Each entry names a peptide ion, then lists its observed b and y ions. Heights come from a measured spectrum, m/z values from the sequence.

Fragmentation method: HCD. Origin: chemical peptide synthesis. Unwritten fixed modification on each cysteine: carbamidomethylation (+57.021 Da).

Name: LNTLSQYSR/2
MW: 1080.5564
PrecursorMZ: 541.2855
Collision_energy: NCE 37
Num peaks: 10
175.119 15 y1
228.134 34 b2
262.151 8 y2
329.182 14 b3
425.214 16 y3
553.273 15 y4
640.305 100 y5
753.389 39 y6
854.437 53 y7
968.480 16 y8

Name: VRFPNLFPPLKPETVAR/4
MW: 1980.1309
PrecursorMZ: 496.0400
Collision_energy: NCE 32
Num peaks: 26
175.119 3 y1
246.156 1 y2
250.653 1 b4^2
256.177 1 b2
307.674 4 b5^2
336.687 1 y6^2
337.538 2 y9^3
345.224 1 y3
364.216 5 b6^2
369.889 14 y10^3
400.735 7 y7^2
403.245 3 b3
437.750 1 b7^2
446.272 3 y4
457.277 1 y8^2
505.803 27 y9^2
554.330 100 y10^2
575.315 1 y5
614.341 25 b5
627.864 2 y11^2
672.367 35 y6
727.425 32 b6
800.462 5 y7
874.493 5 b7
913.547 4 y8
1010.599 6 y9

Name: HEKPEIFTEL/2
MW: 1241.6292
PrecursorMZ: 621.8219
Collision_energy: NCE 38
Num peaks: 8
132.102 40 y1
267.109 100 b2
367.695 12 b6^2
395.204 33 b3
621.299 34 b5
622.345 20 y5
734.383 24 b6
881.452 16 b7

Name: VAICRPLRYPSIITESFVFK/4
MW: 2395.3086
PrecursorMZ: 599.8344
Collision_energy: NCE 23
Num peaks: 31
147.113 2 y1
171.113 7 b2
197.128 1 y3^2
284.197 1 b3
294.181 3 y2
300.668 1 b5^2
314.179 1 y5^2
378.700 1 y6^2
393.250 1 y3
429.224 9 y7^2
438.576 1 b11^3
476.271 2 b12^3
485.766 6 y8^2
513.966 5 b13^3
540.318 2 y4
547.648 7 b14^3
599.670 12 y15^3
600.329 100 b5
619.673 1 b16^3
627.350 9 y5
657.361 10 b11^2
705.047 3 y17^3
713.903 54 b12^2
742.742 24 y18^3
766.421 21 y19^3
770.445 17 b13^2
793.932 1 y13^2
820.969 3 b14^2
857.440 22 y7
885.490 2 b15^2
970.524 3 y8

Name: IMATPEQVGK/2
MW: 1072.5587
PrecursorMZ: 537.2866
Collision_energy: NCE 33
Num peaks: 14
147.113 5 y1
204.134 7 y2
245.132 45 b2
303.203 11 y3
316.169 13 b3
329.182 12 y6^2
379.706 4 y7^2
417.217 3 b4
431.261 13 y4
560.304 6 y5
657.357 100 y6
758.404 28 y7
829.441 82 y8
960.482 25 y9

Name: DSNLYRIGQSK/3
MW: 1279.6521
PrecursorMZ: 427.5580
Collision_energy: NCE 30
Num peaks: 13
147.113 68 y1
203.066 23 b2
234.145 31 y2
317.109 6 b3
344.709 28 y6^2
419.225 21 y4
426.240 100 y7^2
482.782 85 y8^2
532.309 22 y5
539.804 90 y9^2
583.320 27 y10^2
688.410 10 y6
851.473 27 y7

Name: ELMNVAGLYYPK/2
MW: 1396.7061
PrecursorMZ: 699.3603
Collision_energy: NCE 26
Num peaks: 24
147.113 3 y1
243.134 32 b2
244.166 38 y2
374.174 6 b3
407.229 18 y3
455.755 1 y8^2
488.217 8 b4
512.777 1 y9^2
570.292 16 y4
578.297 5 y10^2
587.286 11 b5
634.839 1 y11^2
658.323 2 b6
683.376 4 y5
715.344 1 b7
740.398 47 y6
811.435 100 y7
828.428 1 b8
910.503 23 y8
991.492 2 b9
1024.546 37 y9
1154.555 1 b10
1155.587 27 y10
1268.671 1 y11

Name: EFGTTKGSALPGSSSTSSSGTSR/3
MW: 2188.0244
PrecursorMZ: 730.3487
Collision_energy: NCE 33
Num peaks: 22
175.119 7 y1
262.151 5 y2
277.118 5 b2
363.199 4 y3
420.220 14 y4
507.252 24 y5
594.284 41 y6
599.271 100 y13^2
664.330 3 b6
681.316 64 y7
721.352 7 b7
782.364 54 y8
808.384 6 b8
869.396 46 y9
879.421 24 b9
956.428 36 y10
956.964 5 y21^2
992.505 48 b10
1043.460 24 y11
1100.481 39 y12
1146.579 3 b12
1197.534 44 y13

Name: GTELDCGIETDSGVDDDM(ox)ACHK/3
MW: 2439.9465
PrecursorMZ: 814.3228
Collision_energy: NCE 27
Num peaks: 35
147.113 1 y1
159.076 12 b2
284.172 2 y2
288.119 27 b3
331.641 2 y5^2
389.155 2 y6^2
401.203 9 b4
444.202 1 y3
446.668 2 y7^2
504.181 5 y8^2
515.240 2 y4
516.230 10 b5
582.226 5 y10^2
625.742 9 y11^2
662.275 4 y5
676.261 8 b6
683.256 4 y12^2
733.282 2 b7
733.780 20 y13^2
777.302 6 y6
798.301 49 y14^2
846.366 4 b8
854.843 18 y15^2
883.354 55 y16^2
892.329 8 y7
963.369 60 y17^2
1007.356 17 y8
1020.883 100 y18^2
1077.425 44 y19^2
1141.946 14 y20^2
1163.446 6 y10
1250.478 9 y11
1365.505 4 y12
1466.552 5 y13
1595.595 5 y14

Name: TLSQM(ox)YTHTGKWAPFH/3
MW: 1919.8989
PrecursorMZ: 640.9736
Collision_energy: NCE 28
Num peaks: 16
156.077 78 y1
215.139 67 b2
302.171 7 b3
400.198 44 y3
471.235 11 y4
577.265 13 b5
632.803 26 b11^2
657.314 10 y5
672.828 14 y11^2
746.346 38 y12^2
810.375 26 y13^2
842.431 19 y7
853.891 100 y14^2
883.422 8 b15^2
943.478 11 y8
1080.537 12 y9

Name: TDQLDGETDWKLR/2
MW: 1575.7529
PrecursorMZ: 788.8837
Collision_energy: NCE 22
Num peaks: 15
175.119 6 y1
288.203 10 y2
345.140 41 b3
416.298 6 y3
458.225 20 b4
573.251 35 b5
602.377 27 y4
680.846 100 y11^2
717.404 7 y5
738.360 7 y12^2
818.452 33 y6
975.390 11 b9
1004.516 67 y8
1119.543 67 y9
1232.627 27 y10

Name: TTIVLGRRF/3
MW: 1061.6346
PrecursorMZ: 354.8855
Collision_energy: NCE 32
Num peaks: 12
166.086 3 y1
203.103 11 b2
268.159 2 y4^2
316.187 5 b3
322.187 3 y2
324.701 16 y5^2
374.235 77 y6^2
430.777 100 y7^2
481.301 58 y8^2
535.310 6 y4
648.394 11 y5
747.462 10 y6

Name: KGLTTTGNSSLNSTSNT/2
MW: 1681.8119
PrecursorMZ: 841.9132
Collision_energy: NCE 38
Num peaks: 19
120.066 17 y1
186.124 11 b2
234.108 51 y2
299.208 40 b3
321.140 13 y3
387.211 15 b8^2
400.255 46 b4
430.727 10 b9^2
501.303 29 b5
509.220 6 y5
602.351 35 b6
631.323 8 b13^2
659.372 22 b7
773.415 50 b8
860.447 42 b9
947.479 100 b10
1060.563 63 b11
1174.606 30 b12
1261.638 8 b13